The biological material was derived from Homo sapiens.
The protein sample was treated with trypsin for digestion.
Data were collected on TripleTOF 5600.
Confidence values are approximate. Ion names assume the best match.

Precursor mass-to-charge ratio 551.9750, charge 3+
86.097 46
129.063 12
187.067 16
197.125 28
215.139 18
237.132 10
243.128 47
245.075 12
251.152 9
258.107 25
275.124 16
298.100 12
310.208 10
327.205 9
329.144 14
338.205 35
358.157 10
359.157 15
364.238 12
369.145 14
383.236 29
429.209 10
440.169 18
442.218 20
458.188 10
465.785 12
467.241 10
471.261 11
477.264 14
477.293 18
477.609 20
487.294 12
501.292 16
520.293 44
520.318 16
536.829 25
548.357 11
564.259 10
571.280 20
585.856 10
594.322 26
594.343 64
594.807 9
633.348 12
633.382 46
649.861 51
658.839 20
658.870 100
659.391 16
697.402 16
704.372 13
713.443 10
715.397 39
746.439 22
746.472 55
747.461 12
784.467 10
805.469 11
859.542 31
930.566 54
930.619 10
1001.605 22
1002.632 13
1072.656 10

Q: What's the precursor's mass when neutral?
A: (m/z − 1.00728) × 3 = 1652.903 Da.

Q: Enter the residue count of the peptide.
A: Its length is 15 residues.

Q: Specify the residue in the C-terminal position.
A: Lysine, K.

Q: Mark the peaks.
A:
- 383.236: y3 +HVK
- 520.293: y4 +H
- 633.382: y5 +I
- 746.472: y6 +I
- 859.542: y7 +L
- 930.566: y8 +A
- 465.785: y8(2+)
- 1001.605: y9 +A
- 1072.656: y10 +A
- 536.829: y10(2+)
- 594.343: y11(2+) +D
- 658.870: y12(2+) +E
- 715.397: y13(2+) +L
- 338.205: b3 +[-17.0265]-QIL
- 467.241: b4 +E
- 649.861: y12-H2O(2+)
- 564.259: b5-H2O
- 197.125: a2
- 310.208: a3
- 237.132: int. HV
- 245.075: int. ED
- 258.107: int. DAA
- 275.124: int. HH
- 329.144: int. DAAA
- 358.157: int. LED
- 501.292: int. IIHH
- 86.097: imm. L/I

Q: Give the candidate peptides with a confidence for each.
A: [-17.0265]-QILEDAAALIIHHVK [almost certain]

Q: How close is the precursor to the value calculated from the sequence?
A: Calculated m/z: 551.9823; error: -13.2 ppm.

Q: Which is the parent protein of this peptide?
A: Paired amphipathic helix protein Sin3a (SIN3A, Q96ST3), residues 785 to 799.

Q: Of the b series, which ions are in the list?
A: b3 and b4.

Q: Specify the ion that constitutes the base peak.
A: m/z 658.870 corresponds to y12(2+), i.e. the last 12 residues (EDAAALIIHHVK), charge 2+.